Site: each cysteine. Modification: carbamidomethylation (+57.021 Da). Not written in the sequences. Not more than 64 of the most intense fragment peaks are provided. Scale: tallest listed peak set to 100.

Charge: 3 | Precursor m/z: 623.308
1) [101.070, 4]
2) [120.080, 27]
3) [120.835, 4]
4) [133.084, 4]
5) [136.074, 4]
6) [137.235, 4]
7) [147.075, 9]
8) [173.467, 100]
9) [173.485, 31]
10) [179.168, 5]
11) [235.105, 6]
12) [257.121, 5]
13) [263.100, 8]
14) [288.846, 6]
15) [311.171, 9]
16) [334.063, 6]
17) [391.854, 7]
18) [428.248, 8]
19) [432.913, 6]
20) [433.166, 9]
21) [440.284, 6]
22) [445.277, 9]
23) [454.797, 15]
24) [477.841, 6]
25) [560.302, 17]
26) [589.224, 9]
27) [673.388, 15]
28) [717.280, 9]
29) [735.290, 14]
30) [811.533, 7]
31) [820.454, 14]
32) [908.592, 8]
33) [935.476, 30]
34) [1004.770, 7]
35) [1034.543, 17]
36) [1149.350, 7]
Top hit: ESDFQQVVDFIDQGIK (confidence 90%)
Modified residues: none; Bond coverage: 7 of 15; Protein match: glycine hydroxymethyltransferase (ROHU_036275, A0A498N951); Residues: 706-721; Protein's organism: Labeo rohita; Precursor neutral mass: 1866.902 Da
Annotation: y8 = 935.48, immonium F = 120.08, y5 = 560.30, y9 = 1034.54, y6 = 673.39, y7 = 820.45, b6 = 735.29, y4 = 445.28, b5-H2O = 589.22, b6-H2O = 717.28, y4-NH3 = 428.25, immonium Q = 101.07

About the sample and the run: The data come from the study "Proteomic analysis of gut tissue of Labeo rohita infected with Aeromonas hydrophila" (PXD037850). Taxon: Labeo rohita. Experimental condition: material: intestine tissue; treatment: vehicle (PBS injection); time: 48 hours post infection. Proteolysis was carried out with trypsin. These are HCD spectra acquired on Orbitrap Fusion.